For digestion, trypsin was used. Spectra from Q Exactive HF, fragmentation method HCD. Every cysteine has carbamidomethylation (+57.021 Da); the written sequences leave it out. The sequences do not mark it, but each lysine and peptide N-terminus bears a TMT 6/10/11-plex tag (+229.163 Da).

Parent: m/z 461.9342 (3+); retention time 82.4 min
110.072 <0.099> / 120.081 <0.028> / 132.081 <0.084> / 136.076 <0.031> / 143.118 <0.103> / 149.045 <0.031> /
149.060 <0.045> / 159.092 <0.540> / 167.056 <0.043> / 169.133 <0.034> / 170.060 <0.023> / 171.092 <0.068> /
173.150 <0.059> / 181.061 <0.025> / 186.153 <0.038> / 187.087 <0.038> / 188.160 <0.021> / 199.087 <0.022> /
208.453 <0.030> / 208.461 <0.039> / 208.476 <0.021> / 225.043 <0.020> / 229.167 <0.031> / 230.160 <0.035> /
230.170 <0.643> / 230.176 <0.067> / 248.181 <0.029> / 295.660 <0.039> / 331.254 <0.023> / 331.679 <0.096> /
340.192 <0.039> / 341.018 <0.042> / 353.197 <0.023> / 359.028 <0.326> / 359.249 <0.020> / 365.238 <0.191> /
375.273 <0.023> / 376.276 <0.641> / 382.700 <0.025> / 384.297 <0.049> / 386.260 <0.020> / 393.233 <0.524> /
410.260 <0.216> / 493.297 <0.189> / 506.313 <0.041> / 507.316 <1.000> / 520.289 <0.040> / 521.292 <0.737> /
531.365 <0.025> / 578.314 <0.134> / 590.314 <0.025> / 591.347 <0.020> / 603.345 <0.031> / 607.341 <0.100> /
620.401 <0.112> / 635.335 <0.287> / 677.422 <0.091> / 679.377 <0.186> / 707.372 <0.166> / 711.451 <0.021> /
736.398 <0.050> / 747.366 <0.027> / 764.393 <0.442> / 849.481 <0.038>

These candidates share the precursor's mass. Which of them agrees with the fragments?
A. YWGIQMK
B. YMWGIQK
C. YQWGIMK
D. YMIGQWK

C. Matched b and y ion counts: 3 for A, 2 for B, 8 for C and 2 for D.

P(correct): 0.99
Peak labels: y1 = 376.276; y2 = 507.316; y3 = 620.401; y4 = 677.422; b1 = 393.233; b2 = 521.292; b3 = 707.372; b4 = 764.393; y1-NH3 = 359.249; b4-NH3 = 747.366; a1 = 365.238; a2 = 493.297; a3 = 679.377; a4 = 736.398; imm(Y) = 136.076; imm(W) = 159.092; whole tag = 230.170